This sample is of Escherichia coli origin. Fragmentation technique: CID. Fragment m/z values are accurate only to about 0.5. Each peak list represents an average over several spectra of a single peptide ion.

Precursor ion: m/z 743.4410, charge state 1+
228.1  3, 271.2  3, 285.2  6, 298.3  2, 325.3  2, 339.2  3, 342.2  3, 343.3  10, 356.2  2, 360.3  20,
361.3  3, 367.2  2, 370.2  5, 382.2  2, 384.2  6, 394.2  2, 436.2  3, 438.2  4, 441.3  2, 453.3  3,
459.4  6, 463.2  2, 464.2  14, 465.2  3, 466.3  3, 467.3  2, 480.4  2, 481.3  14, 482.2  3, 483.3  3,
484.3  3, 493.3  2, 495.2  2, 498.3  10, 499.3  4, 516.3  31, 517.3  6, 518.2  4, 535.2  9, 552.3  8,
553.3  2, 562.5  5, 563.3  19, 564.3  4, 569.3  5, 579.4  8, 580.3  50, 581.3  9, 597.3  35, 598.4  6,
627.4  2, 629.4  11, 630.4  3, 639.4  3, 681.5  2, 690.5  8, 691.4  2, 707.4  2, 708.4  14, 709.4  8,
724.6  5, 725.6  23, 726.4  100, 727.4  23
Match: NIGVNVK
Confidence in the match: very strong
Mods: none
Formula: C32H58N10O10
Share of listed intensity explained: 54%
Bond coverage: 5 of 6
From protein: Periplasmic oligopeptide-binding protein OppA (oppA, P23843)
Organism: Escherichia coli
Peak identities:
343.3,y(3)-NH3
360.3,y(3)
361.3,y(3) M+1
441.3,y(4)-H2O
498.3,b(5)
499.3,b(5) M+1
516.3,y(5)
517.3,y(5) M+1
579.4,b(6)-H2O
580.3,b(6)-NH3
581.3,b(6)-NH3 M+1
597.3,b(6)
598.4,b(6) M+1
629.4,y(6)
630.4,y(6) M+1
726.4,prec-NH3